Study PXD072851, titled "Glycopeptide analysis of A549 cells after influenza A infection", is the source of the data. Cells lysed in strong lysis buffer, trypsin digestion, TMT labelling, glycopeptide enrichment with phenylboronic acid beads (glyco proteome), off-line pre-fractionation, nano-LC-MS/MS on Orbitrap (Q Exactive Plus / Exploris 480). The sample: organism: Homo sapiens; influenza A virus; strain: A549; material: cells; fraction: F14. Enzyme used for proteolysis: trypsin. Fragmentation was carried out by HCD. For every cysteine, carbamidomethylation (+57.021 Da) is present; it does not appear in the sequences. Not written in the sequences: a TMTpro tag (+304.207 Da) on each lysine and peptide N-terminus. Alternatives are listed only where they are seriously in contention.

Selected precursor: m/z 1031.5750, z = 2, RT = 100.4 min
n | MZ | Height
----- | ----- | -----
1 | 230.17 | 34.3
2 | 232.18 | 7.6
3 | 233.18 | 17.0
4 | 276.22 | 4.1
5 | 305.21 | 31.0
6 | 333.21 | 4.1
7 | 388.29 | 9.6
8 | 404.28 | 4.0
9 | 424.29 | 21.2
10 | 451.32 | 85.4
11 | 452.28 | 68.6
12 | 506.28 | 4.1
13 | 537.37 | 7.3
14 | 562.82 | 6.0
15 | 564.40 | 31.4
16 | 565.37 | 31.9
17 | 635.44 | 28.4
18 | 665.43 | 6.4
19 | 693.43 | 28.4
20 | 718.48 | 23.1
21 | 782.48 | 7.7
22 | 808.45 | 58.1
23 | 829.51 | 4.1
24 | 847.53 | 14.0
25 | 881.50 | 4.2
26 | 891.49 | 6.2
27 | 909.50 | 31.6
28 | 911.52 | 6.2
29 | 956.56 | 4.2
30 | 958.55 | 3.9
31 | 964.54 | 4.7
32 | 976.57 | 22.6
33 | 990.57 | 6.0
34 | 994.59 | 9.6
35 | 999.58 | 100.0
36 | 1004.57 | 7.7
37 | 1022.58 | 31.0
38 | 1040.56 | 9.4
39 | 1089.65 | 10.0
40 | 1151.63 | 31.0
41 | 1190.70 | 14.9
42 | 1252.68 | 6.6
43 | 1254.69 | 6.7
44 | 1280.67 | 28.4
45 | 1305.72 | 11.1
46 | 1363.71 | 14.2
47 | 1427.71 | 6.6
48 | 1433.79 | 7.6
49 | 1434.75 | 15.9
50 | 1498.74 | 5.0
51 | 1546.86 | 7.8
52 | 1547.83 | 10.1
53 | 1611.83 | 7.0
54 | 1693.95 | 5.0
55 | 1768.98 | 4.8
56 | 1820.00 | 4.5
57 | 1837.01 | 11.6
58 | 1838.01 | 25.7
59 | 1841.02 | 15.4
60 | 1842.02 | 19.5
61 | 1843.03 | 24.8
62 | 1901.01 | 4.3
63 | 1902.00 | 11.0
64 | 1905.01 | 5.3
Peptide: FLQDTIEEM[Oxidation]ALK [confident, 99%]
Mods: oxidation on M9
Molecular formula: C80[13C]14H154N16[15N]4O28S
Mass error: +2.0 ppm
Matched intensity: 78%
From protein: Mitochondrial proton/calcium exchanger protein (LETM1, O95202)
Residues: 263-274
Measured neutral mass: 2061.135 Da
Residues the ladder does not order: none
Fragment assignments: precursor-CH4SO(2+) = 999.58 | y1 = 451.32 | b1 = 452.28 | b4 = 808.45 | b2 = 565.37 | b5 = 909.50 | y2 = 564.40 | whole tag = 305.21 | b7 = 1151.63 | b6 = 1022.58 | b8 = 1280.67 | y3 = 635.44 | b3 = 693.43 | y4-CH4SO = 718.48 | y6-CH4SO = 976.57 | a1 = 424.29 | b10-CH4SO = 1434.75 | y8-CH4SO = 1190.70 | b9-CH4SO = 1363.71 | y5-CH4SO = 847.53 | y9-CH4SO = 1305.72 | b11-CH4SO = 1547.83 | y7-CH4SO = 1089.65 | a6 = 994.59 | y6 = 1040.56 | y11-CH4SO = 1546.86 | b6-H2O = 1004.57 | y4 = 782.48 | y10-CH4SO = 1433.79 | a2 = 537.37 | b11 = 1611.83 | y8 = 1254.69 | b9 = 1427.71 | a8 = 1252.68 | a3 = 665.43 | b5-H2O = 891.49 | y5 = 911.52 | b10 = 1498.74 | a5 = 881.50